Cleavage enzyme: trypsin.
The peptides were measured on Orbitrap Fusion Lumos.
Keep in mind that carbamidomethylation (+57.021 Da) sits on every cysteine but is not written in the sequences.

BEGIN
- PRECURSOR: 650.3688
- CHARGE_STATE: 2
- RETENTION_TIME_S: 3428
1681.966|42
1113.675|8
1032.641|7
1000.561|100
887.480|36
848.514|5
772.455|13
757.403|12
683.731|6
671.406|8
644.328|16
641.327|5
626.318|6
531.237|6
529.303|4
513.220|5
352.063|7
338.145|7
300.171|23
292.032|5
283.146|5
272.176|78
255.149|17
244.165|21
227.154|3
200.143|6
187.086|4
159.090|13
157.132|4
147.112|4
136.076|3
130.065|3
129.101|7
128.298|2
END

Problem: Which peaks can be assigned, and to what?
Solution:
147.112,y1
244.165,y2
671.406,y7
772.455,y8
887.480,y9
1000.561,y10
300.171,b2
129.101,y1-H2O
272.176,a2
159.090,imm(W)

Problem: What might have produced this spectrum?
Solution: WIIDTGVSAIPK
Match probability: 99%
Other contenders: -

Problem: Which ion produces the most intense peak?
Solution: The m/z 1000.561 peak is y10, meaning the last 10 residues (IDTGVSAIPK), charge 1+.

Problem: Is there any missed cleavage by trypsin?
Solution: No site was missed.

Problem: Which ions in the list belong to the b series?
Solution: b2.